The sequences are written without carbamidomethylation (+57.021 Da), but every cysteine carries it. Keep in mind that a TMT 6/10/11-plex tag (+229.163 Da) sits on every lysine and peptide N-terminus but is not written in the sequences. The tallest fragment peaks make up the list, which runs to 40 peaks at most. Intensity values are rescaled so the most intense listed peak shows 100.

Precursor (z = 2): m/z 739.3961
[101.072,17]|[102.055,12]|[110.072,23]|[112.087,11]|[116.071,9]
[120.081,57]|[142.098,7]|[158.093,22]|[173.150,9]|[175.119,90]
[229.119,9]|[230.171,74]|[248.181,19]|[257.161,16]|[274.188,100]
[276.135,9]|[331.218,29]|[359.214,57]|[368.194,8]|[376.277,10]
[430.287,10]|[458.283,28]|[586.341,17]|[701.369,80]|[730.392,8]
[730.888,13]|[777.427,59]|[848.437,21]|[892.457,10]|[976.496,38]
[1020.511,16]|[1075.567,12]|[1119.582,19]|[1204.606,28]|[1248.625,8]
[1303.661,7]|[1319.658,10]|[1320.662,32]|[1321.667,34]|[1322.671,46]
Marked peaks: 175.12 -> y1 | 274.19 -> y2 | 777.43 -> y6 | 892.46 -> y7 | 1020.51 -> y8 | 1119.58 -> y9 | 359.21 -> b1 | 458.28 -> b2 | 586.34 -> b3 | 701.37 -> b4 | 848.44 -> b5 | 976.50 -> b6 | 1075.57 -> b7 | 1204.61 -> b8 | 158.09 -> y1-NH3 | 257.16 -> y2-NH3 | 331.22 -> a1 | 430.29 -> a2 | 730.39 -> precursor-H2O²⁺ | 730.89 -> precursor-NH3²⁺ | 229.12 -> internal VE | 276.14 -> internal FQ | 101.07 -> imm. Q | 102.06 -> imm. E | 112.09 -> imm. R-NH3 | 120.08 -> imm. F | 230.17 -> intact tag
Hits:
- EVQDFQVEVR, probability 99%
PTMs: only the fixed ones; Mass error: +0.1 ppm; Backbone bonds with an ion: 9 of 9; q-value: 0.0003; Neutral mass: 1476.778 Da; Order taken from the database: none

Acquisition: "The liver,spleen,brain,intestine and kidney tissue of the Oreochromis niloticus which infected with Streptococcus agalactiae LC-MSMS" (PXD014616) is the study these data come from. Material from Oreochromis niloticus niloticus was analysed. Nile tilapia were infected with a virulent Streptococcus agalactiae strain (HN016) or its attenuated passage-derived strain (YM001), alongside uninfected controls, to study how the pathogen causes acute meningitis. Host tissues were analysed by TMT-labelled quantitative proteomics with high-pH peptide fractionation. Sample details: fraction: 5. The protein sample was treated with trypsin for digestion. Mass spectrometer Q Exactive, fragmentation HCD.